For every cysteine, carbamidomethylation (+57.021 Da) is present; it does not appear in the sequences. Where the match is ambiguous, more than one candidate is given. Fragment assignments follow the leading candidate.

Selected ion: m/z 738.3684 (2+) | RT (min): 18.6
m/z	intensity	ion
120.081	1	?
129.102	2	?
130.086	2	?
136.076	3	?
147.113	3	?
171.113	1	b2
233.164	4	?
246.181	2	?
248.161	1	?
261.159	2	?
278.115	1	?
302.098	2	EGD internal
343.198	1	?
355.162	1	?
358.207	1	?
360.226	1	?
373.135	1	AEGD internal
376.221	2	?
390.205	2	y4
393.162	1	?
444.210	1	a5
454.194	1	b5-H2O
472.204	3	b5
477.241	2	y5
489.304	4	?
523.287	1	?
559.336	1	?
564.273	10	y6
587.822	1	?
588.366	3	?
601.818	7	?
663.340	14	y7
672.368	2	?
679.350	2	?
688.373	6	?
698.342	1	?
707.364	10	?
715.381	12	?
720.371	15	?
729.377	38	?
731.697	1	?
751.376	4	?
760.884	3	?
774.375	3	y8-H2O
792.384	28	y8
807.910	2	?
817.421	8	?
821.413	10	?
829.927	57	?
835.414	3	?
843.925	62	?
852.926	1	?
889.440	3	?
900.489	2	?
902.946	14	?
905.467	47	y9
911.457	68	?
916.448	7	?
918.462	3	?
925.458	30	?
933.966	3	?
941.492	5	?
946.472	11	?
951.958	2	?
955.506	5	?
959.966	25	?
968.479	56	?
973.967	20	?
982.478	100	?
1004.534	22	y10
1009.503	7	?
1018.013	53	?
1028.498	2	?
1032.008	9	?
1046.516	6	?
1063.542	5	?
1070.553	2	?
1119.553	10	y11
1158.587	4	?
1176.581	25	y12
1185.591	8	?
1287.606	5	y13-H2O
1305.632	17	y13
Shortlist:
  VAEGDVLEVSSGTGR, probability 0.99
PTMs: none
Chemical formula: C60H102N18O25
Calculated mass: 1474.7264 Da
Error: -2.8 ppm
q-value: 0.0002
From protein: Methyltransferase type 11 domain-containing protein (PPAR00522_LOCUS5767, A0A7S0UQY9)
Neutral mass: 1474.722 Da

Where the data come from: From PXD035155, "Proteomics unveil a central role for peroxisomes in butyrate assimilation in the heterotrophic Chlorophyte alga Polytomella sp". Species sampled: Polytomella sp. SAG 198.80. The sample: strain: SAG 198.80; material: cells; medium: HAP medium with acetate (1 gC/L); time: exponential growth phase. Proteolysis was carried out with trypsin. Spectrometer: Q Exactive HF.